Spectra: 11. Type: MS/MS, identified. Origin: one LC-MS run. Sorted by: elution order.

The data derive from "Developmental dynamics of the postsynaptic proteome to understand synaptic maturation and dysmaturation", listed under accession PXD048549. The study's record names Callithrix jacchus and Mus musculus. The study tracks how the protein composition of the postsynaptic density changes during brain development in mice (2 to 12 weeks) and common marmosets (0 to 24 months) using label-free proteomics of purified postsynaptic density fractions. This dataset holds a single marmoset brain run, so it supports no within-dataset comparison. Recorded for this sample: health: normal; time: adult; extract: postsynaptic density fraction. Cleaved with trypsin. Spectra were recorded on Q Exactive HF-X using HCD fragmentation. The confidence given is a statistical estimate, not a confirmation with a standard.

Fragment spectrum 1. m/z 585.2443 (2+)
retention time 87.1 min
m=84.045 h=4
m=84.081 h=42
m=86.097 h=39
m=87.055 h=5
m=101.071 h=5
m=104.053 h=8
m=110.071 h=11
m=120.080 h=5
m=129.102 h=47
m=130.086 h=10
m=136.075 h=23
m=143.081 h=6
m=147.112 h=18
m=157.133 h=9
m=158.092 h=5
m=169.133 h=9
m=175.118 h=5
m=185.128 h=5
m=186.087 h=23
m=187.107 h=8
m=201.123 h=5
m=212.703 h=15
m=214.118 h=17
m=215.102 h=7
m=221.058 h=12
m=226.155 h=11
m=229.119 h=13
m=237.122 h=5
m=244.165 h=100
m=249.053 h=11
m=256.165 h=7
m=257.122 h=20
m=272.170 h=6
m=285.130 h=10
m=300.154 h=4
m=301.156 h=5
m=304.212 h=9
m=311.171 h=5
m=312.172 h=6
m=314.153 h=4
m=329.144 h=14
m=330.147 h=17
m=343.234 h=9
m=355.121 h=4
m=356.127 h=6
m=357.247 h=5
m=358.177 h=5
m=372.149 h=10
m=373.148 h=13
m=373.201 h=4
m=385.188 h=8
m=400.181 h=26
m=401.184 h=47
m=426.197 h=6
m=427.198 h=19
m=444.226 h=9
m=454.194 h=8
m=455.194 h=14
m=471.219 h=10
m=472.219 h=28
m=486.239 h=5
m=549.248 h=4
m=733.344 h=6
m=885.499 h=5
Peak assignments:
- 147.112: y1 +K
- 549.248: y5
- 249.053: b2 +SC(+58.01)
- 129.102: y1-H2O
- 130.086: y1-NH3
- 330.147: y6-H2O++
- 221.058: a2
- 84.045: imm(E-H2O)
- 84.081: imm(K-NH3)
- 86.097: imm(L/I)
- 101.071: imm(Q)
- 104.053: imm(M)
Hits:
* SC(+58.01)MLQADSEK - 0.90
Mods: carboxymethylation on C2
Calculated monoisotopic mass: 1168.4740 Da
Share of listed intensity explained: 26%
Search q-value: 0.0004

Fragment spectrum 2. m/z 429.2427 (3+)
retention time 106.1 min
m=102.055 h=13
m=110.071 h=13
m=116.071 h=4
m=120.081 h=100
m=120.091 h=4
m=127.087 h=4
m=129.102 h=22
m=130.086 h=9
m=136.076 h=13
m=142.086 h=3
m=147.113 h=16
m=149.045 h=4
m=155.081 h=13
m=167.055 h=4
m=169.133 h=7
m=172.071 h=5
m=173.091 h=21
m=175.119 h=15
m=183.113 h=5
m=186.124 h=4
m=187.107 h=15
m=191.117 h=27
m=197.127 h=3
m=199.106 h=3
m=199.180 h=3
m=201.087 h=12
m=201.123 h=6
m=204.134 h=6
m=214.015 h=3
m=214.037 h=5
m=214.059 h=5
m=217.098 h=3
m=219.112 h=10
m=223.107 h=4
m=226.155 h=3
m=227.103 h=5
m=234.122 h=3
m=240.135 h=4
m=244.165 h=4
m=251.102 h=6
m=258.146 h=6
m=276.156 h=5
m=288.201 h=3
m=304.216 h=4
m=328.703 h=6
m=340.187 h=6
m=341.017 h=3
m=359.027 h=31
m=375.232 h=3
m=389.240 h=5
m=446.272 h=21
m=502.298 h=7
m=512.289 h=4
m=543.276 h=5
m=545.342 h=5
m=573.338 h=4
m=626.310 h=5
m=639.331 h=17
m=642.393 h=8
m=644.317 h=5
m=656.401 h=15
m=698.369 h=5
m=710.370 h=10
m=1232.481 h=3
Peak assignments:
- 175.119: y1 +R
- 288.201: y2 +I
- 446.272: y4 +SA
- 545.342: y5 +V
- 642.393: y6 +P
- 186.124: b2 +KG
- 543.276: b5 +EEV
- 644.317: b6 +T
- 626.310: b6-H2O
- 102.055: imm(E)
Hits:
* KGEEVTPVSAIR - 0.90
Mods: none
Calculated monoisotopic mass: 1284.7038 Da
Share of listed intensity explained: 14%
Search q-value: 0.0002

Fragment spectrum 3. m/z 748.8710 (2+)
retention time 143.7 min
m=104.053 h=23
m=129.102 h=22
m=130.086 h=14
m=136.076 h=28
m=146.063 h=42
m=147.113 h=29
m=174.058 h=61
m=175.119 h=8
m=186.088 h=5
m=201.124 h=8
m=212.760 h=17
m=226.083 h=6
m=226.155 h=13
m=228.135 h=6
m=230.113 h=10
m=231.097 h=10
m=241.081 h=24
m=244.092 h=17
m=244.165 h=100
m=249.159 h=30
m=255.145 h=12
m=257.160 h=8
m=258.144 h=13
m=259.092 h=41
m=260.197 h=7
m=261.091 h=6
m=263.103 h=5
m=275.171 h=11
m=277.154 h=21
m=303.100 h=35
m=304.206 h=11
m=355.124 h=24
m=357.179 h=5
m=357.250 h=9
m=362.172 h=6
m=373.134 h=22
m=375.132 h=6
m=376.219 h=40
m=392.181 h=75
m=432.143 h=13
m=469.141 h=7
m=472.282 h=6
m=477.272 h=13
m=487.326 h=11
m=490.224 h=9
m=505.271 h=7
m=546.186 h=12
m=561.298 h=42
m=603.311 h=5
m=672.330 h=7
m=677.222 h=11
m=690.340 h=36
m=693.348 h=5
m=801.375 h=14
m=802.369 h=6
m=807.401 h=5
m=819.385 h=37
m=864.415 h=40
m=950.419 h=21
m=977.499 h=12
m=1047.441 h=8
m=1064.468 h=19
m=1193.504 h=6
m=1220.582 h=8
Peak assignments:
- 175.119: y1 +R
- 693.348: y6
- 807.401: y7 +N
- 864.415: y8 +G
- 977.499: y9 +I
- 1220.582: y11 +DQ
- 277.154: b2 +YL
- 392.181: b3 +D
- 690.340: b6 +QIG
- 672.330: b6-H2O
- 249.159: a2
- 357.179: internal LDQ
- 136.076: imm(Y)
Hits:
* YLDQIGNTTTSQR - 0.99
Mods: none
Calculated monoisotopic mass: 1495.7267 Da
Share of listed intensity explained: 24%
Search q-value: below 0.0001

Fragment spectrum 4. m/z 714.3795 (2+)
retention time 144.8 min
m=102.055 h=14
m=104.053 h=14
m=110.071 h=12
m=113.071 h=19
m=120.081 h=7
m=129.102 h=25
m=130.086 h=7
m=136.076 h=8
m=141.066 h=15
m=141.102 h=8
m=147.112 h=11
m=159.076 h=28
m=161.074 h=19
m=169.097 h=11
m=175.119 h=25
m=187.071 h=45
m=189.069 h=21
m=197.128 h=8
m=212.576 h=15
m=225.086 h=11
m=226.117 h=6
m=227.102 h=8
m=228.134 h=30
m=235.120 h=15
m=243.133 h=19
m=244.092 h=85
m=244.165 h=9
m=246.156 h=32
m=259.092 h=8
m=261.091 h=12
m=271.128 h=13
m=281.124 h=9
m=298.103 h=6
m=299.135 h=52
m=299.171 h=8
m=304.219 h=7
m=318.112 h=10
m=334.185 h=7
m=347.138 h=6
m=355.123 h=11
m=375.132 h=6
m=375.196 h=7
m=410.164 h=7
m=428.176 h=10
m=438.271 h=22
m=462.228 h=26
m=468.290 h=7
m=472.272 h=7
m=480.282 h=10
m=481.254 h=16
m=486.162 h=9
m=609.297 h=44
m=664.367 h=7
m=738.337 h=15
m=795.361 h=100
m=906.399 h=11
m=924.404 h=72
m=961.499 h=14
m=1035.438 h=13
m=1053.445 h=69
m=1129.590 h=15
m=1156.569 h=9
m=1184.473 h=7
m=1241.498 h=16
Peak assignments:
- 147.112: y1 +K
- 244.165: y2 +P
- 438.271: y4 +PP
- 664.367: y6 +PE
- 961.499: y9 +PEA
- 481.254: y9++
- 1129.590: y11 +PA
- 228.134: b3 +GGI
- 299.171: b4 +A
- 129.102: y1-H2O
- 130.086: y1-NH3
- 102.055: imm(E)
Hits:
* GGIAPAPEAPEPPPK - 0.90
Mods: none
Calculated monoisotopic mass: 1426.7456 Da
Share of listed intensity explained: 15%
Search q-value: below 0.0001

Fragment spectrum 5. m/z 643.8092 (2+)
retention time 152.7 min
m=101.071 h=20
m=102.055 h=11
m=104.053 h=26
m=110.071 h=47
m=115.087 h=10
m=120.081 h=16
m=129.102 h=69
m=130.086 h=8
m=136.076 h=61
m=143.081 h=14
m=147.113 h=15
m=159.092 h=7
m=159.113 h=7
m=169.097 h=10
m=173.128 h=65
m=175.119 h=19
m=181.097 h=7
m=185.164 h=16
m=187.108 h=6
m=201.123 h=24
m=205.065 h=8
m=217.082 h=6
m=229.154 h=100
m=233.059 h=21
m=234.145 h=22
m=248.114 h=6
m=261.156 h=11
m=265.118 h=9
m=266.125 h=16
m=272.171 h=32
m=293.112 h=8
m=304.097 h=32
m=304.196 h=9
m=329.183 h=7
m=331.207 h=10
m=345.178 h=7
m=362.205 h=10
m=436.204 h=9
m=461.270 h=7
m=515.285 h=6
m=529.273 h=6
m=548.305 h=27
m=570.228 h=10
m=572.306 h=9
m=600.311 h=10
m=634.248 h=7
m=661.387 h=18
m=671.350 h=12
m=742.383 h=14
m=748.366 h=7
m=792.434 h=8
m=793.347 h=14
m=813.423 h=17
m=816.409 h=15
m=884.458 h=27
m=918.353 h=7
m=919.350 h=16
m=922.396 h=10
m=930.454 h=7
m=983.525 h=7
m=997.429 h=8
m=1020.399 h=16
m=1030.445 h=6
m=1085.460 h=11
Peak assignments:
- 175.119: y1 +R
- 272.171: y2 +P
- 529.273: y5 +AGE
- 600.311: y6 +A
- 671.350: y7 +A
- 742.383: y8 +A
- 813.423: y9 +A
- 884.458: y10 +A
- 983.525: y11 +V
- 233.059: b2 +C(+58.01)A
- 304.097: b3 +A
- 205.065: a2
- 102.055: imm(E)
Hits:
* C(+58.01)AAVAAAAAAGEPR - 0.99
Mods: carboxymethylation on C1
Calculated monoisotopic mass: 1285.6085 Da
Share of listed intensity explained: 20%
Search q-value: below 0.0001

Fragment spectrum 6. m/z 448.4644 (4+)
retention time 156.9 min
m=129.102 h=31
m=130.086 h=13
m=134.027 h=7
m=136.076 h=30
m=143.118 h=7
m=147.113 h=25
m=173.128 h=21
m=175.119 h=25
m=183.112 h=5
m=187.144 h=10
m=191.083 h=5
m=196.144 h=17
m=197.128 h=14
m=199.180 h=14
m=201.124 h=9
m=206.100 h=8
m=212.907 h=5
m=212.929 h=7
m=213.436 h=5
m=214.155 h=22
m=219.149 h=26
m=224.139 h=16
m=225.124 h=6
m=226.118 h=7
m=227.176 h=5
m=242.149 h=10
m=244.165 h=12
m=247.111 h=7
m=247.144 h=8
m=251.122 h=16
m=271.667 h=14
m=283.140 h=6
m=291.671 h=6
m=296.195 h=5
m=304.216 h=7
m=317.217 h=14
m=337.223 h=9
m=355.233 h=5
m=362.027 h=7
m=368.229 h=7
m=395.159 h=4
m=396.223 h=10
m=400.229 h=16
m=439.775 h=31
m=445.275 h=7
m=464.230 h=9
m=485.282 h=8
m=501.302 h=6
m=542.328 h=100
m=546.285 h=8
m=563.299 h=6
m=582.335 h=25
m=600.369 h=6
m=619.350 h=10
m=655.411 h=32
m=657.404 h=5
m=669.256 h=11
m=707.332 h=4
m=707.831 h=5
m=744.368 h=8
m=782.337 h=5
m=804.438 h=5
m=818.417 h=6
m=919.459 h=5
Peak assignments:
- 175.119: y1 +R
- 464.230: y3 +C(+58.01)K
- 563.299: y4 +V
- 804.438: y6 +LQ
- 919.459: y7 +D
- 707.332: y11++
- 251.122: a2
- 707.831: y11++ isotope
Hits:
* MFVNNEHDLQVC(+58.01)KR - 0.90
Mods: carboxymethylation on C12
Calculated monoisotopic mass: 1789.8240 Da
Share of listed intensity explained: 9%
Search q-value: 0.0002

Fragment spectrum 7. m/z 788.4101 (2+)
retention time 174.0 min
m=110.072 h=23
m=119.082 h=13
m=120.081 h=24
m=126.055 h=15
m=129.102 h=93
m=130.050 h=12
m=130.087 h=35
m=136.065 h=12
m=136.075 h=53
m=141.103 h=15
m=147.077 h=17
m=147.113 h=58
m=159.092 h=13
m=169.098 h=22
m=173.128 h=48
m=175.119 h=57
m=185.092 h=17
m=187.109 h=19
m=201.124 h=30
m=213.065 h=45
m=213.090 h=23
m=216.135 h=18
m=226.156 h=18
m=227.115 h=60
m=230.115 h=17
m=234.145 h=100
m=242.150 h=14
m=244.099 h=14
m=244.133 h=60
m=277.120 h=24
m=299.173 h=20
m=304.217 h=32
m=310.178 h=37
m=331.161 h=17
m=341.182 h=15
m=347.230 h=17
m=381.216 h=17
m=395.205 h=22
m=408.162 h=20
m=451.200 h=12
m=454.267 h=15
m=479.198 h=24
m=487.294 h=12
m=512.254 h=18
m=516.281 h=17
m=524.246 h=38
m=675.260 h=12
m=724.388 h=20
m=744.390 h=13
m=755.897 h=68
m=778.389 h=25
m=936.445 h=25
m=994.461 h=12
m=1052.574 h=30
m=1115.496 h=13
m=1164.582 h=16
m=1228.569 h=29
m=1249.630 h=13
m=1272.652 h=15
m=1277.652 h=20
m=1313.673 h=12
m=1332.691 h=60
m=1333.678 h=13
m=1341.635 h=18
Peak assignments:
- 175.119: y1 +R
- 395.205: y3 +YG
- 524.246: y4 +E
- 936.445: y8
- 1332.691: y12
- 1052.574: b10
- 227.115: b2-NH3
- 1164.582: b11-NH3
- 136.075: imm(Y)
Hits:
* SRPVTVPSIDEYGR - 0.90
Mods: none
Calculated monoisotopic mass: 1574.8053 Da
Share of listed intensity explained: 21%
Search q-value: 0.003

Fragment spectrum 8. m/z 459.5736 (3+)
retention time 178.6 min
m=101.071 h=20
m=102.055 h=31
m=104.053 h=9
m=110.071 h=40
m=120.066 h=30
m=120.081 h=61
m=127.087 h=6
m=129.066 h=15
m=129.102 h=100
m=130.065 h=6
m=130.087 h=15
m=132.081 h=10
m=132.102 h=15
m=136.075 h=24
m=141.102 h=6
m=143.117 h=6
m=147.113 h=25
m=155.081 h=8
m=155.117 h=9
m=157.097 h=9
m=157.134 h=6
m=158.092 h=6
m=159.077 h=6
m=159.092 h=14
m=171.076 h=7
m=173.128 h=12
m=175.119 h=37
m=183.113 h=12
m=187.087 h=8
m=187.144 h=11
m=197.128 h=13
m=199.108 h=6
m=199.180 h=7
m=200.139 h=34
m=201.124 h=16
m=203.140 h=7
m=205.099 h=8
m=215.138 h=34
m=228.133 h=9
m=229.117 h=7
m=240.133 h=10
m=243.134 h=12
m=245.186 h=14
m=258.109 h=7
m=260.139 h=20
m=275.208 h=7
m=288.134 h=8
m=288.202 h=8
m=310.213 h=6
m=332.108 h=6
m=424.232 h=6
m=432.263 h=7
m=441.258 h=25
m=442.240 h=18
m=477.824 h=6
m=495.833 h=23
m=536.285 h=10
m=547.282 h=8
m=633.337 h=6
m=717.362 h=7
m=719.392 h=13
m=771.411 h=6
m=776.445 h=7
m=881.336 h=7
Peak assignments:
- 147.113: y1 +K
- 275.208: y2 +K
- 719.392: y6
- 288.134: b2 +TW
- 129.102: y1-H2O
- 130.087: y1-NH3
- 536.285: y9-H2O++
- 260.139: a2
- 101.071: imm(Q)
- 102.055: imm(E)
- 159.092: imm(W)
Hits:
* TWQEISDEIKK - 0.90
Mods: none
Calculated monoisotopic mass: 1375.6983 Da
Share of listed intensity explained: 28%
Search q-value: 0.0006

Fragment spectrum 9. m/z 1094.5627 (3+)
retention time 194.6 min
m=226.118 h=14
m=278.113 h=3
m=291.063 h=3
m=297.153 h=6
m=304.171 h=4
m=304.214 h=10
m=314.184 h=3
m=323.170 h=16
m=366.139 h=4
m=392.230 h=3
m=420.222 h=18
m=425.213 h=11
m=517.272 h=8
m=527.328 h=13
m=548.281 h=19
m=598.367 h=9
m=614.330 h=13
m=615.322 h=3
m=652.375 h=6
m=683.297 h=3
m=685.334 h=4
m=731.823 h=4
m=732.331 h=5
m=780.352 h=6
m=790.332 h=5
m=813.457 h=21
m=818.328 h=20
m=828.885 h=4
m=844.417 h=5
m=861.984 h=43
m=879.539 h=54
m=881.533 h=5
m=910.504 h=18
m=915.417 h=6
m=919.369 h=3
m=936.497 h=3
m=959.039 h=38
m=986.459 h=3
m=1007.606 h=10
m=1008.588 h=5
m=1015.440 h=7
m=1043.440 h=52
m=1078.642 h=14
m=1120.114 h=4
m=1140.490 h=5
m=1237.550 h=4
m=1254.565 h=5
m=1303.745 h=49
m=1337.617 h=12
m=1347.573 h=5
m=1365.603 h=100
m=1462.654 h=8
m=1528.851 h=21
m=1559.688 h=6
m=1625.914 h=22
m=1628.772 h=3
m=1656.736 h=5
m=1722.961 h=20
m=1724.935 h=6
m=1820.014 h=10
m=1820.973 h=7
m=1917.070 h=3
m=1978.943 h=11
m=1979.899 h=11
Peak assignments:
- 527.328: y5
- 598.367: y6 +A
- 879.539: y9 +PAL
- 1007.606: y10 +Q
- 1078.642: y11 +A
- 1303.745: y13 +PQ
- 652.375: y13++
- 1528.851: y15 +PQ
- 1625.914: y16 +P
- 813.457: y16++
- 1722.961: y17 +P
- 861.984: y17++
- 1820.014: y18 +P
- 910.504: y18++
- 1917.070: y19 +P
- 959.039: y19++
- 1120.114: y22++ +PPQ
- 818.328: b7
- 1043.440: b10 +PGA
- 1140.490: b11 +P
- 1237.550: b12 +P
- 1365.603: b13 +Q
- 683.297: b13++
- 1462.654: b14 +P
- 731.823: b14++
- 1559.688: b15 +P
- 780.352: b15++
- 828.885: b16++ +P
- 1978.943: b19 +PPQ
- 790.332: a7
- 1015.440: a10
- 1337.617: a13
- 226.118: internal PQ
- 297.153: internal PQA
- 323.170: internal PPQ
- 420.222: internal PPQP
- 425.213: internal QPQA
- 517.272: internal PPQPP
- 548.281: internal PPQPQ
- 614.330: internal PPQPPP
- 732.331: b14++ isotope
Hits:
* YSEATEHPGAPPQPPPPPQPQAQPALAPALAR - 0.90
Mods: none
Calculated monoisotopic mass: 3280.6629 Da
Share of listed intensity explained: 87%
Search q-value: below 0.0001

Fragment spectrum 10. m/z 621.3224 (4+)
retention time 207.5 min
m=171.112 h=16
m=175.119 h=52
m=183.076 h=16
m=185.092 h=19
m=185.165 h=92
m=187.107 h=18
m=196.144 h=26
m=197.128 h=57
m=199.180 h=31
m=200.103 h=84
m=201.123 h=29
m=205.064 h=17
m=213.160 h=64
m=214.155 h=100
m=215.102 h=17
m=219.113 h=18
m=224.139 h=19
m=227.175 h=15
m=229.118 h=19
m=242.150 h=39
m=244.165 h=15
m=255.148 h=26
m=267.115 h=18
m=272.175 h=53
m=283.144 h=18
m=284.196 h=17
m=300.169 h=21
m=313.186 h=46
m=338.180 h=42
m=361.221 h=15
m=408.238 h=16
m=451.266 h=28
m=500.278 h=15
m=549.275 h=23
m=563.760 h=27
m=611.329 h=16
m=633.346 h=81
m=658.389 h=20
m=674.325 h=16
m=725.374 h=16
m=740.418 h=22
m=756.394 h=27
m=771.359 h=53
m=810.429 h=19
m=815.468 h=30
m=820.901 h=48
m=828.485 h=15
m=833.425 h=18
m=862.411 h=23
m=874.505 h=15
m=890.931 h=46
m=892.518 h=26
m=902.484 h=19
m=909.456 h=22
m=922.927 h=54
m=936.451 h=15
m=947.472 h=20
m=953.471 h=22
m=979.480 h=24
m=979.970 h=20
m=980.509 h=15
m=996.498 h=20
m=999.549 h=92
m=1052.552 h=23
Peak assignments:
- 175.119: y1 +R
- 338.180: y2 +Y
- 549.275: y4 +PN
- 633.346: y10++
- 771.359: y12++ +C(+58.01)D
- 820.901: y13++ +V
- 922.927: y15++ +GM(+15.99)
- 979.480: y16++ +L
- 213.160: b2 +VL
- 284.196: b3 +A
- 890.931: y15-CH4SO++
- 947.472: y16-CH4SO++
- 185.165: a2
- 313.186: internal LAQ
Hits:
* VLAQLLGM(+15.99)VC(+58.01)DVRPQVHPNYR - 0.99
Mods: oxidation on M8 and carboxymethylation on C10
Calculated monoisotopic mass: 2481.2621 Da
Share of listed intensity explained: 34%
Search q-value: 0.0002

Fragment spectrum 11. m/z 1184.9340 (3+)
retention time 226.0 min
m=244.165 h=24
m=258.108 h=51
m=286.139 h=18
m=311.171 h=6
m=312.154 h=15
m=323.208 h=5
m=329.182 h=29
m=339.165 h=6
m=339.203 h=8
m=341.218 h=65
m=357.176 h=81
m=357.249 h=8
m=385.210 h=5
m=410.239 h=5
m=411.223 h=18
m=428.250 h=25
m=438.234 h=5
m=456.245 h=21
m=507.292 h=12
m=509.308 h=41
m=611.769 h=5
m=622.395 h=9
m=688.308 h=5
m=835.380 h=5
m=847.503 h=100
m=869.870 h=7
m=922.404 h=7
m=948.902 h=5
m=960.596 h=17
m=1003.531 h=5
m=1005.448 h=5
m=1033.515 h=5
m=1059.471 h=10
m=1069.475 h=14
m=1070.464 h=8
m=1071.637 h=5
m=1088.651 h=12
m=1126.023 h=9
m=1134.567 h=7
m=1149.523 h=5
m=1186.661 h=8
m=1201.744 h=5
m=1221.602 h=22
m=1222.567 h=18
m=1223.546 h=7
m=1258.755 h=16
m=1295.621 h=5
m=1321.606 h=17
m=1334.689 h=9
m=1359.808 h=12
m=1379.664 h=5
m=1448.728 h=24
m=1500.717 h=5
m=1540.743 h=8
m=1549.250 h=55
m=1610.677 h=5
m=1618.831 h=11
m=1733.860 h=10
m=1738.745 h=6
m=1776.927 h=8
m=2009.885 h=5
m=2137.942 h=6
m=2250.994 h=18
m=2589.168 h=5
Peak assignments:
- 244.165: y2 +PK
- 341.218: y3 +P
- 509.308: y5 +PA
- 622.395: y6 +L
- 847.503: y8 +PQ
- 960.596: y9 +I
- 1088.651: y10 +Q
- 1201.744: y11 +L
- 1258.755: y12 +G
- 1359.808: y13 +T
- 1776.927: y16 +C(+58.01)QQ
- 1500.717: y26++
- 1549.250: y27++ +P
- 258.108: b3 +AGE
- 357.176: b4 +V
- 456.245: b5 +V
- 323.208: y3-H2O
- 1540.743: y27-NH3++
- 339.165: b4-H2O
- 438.234: b5-H2O
- 329.182: a4
- 428.250: a5
- 286.139: internal GEV
- 339.203: internal QIP
- 385.210: internal GEVV
- 410.239: internal QLPA
- 507.292: internal PQLPA
- 688.308: internal PPAMYQ
Hits:
* AGEVVPPAMYQFSHYVC(+58.01)QQTGLQIPQLPAPPK - 0.90
Mods: carboxymethylation on C17
Calculated monoisotopic mass: 3551.7581 Da
Share of listed intensity explained: 67%
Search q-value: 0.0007